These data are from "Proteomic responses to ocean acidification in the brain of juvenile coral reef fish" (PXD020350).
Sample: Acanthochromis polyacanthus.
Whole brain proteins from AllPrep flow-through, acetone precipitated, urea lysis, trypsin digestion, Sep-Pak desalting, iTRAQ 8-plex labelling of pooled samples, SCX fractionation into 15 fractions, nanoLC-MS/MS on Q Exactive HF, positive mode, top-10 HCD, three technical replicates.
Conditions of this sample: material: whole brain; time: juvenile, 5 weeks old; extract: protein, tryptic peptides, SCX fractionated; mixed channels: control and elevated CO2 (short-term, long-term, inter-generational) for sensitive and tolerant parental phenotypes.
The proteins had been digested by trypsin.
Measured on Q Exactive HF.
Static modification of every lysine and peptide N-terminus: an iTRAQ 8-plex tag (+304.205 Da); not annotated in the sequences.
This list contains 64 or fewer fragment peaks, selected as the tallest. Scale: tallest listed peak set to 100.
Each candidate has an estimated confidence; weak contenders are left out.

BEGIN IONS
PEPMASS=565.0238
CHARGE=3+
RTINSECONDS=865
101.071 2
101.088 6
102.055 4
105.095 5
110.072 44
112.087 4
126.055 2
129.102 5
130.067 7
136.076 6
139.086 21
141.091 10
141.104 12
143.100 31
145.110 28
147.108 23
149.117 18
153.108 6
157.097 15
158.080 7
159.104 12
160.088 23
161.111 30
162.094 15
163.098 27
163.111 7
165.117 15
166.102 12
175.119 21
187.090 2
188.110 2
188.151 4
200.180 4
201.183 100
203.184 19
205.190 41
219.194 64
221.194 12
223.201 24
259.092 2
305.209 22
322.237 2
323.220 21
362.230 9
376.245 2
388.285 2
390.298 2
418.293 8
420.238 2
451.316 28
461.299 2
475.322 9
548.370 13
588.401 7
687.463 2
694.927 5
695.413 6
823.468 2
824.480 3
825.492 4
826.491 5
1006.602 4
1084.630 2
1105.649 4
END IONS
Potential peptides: {"GLIVTSNRPK": 0.90}
Molecular formula: C61[13C]14H133N21[15N]2O20 | Intensity explained: 12% | Bonds covered: 6 of 9 | Residues whose order the peaks leave open: T5-R8
Explained peaks: immonium R-NH3 112.09 | whole tag 305.21 | b1 362.23 | y1 451.32 | b2 475.32 | y2 548.37 | b3 588.40 | b4 687.46 | y6 1006.60 | y7 1105.65